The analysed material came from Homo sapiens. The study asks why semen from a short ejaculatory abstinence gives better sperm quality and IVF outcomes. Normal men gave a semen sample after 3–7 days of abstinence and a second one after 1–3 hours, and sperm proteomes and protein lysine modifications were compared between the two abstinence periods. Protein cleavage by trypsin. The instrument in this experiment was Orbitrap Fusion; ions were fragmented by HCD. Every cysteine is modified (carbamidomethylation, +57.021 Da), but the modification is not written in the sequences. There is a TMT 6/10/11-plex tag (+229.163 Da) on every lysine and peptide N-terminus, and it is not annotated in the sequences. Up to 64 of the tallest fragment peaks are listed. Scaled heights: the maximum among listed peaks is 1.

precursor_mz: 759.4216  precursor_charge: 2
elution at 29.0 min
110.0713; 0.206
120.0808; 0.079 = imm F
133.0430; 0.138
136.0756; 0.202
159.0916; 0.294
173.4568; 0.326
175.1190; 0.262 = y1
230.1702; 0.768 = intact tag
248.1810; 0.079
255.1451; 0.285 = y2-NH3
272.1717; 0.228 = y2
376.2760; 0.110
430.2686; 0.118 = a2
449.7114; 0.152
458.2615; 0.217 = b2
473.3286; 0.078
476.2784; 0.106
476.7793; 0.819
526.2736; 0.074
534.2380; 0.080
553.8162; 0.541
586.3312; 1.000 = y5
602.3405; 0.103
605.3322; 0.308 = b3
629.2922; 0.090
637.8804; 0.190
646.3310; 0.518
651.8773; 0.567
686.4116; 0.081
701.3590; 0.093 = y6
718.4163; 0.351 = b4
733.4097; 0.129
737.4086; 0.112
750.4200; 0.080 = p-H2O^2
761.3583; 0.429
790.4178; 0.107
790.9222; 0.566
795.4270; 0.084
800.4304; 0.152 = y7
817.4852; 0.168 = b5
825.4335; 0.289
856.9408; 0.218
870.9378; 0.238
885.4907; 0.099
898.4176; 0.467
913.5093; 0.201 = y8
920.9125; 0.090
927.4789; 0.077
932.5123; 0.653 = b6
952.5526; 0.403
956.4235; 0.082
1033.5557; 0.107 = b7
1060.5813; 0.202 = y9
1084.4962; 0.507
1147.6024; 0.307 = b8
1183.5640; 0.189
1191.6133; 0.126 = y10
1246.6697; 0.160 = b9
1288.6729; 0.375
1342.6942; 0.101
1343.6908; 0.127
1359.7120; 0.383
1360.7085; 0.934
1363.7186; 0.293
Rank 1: PMFIVN(+0.98)TNVPR (firm)
Formula: C66[13C]4H113N16[15N]O18S
Precursor error: +0.8 ppm
Share of listed intensity explained: 35%
Cleavages seen: 10 of 10
Precursor neutral mass: 1516.829 Da
Order not shown by the fragments: none